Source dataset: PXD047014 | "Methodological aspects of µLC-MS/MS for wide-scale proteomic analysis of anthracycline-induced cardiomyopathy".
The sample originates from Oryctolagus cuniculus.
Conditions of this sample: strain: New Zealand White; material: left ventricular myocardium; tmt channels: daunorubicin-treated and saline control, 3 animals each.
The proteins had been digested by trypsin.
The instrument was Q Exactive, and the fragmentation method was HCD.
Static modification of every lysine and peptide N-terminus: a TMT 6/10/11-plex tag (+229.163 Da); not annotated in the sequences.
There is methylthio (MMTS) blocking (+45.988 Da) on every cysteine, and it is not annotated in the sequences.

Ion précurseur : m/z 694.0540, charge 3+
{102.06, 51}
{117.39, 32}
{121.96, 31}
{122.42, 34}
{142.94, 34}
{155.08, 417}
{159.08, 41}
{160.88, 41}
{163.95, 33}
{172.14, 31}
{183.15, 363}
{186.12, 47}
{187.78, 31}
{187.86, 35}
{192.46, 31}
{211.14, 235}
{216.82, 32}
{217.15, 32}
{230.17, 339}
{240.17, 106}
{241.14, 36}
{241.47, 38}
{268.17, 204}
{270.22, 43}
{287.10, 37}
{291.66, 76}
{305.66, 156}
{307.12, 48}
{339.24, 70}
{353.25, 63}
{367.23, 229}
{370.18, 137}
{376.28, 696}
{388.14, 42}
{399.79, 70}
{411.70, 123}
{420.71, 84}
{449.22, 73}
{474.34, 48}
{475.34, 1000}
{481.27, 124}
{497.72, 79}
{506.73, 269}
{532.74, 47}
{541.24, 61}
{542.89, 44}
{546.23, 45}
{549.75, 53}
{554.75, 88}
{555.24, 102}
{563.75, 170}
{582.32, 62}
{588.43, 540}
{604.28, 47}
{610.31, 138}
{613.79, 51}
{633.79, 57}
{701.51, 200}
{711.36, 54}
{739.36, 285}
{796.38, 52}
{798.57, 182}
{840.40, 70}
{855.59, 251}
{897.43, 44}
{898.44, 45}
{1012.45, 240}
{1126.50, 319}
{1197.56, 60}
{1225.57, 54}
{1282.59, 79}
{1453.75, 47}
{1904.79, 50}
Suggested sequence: HNEETGDNVGPLIVK
ID confidence: 99%
Could also be: -
Error: +1.7 ppm; Intensity explained: 85%; Taxon: Oryctolagus cuniculus
Interpreted peaks:
376.28 y1+ +K
475.34 y2+ +V
588.43 y3+ +I
701.51 y4+ +L
798.57 y5+ +P
399.79 y5++
855.59 y6+ +G
367.23 b1+ +H
481.27 b2+ +N
241.14 b2++
610.31 b3+ +E
305.66 b3++
739.36 b4+ +E
370.18 b4++
840.40 b5+ +T
420.71 b5++
897.43 b6+ +G
449.22 b6++
1012.45 b7+ +D
506.73 b7++
1126.50 b8+ +N
563.75 b8++
1225.57 b9+ +V
1282.59 b10+ +G
411.70 b5-H2O++
497.72 b7-H2O++
554.75 b8-H2O++
555.24 b8-NH3++
604.28 b9-H2O++
339.24 a1+
582.32 a3+
711.36 a4+
1197.56 a9+
155.08 GP internal
159.08 TG internal
183.15 PL-CO internal
211.14 PL internal
268.17 GPL internal
287.10 GDN internal
388.14 TGDN internal
102.06 imm. E
230.17 cleaved tag
898.44 b6+ M+1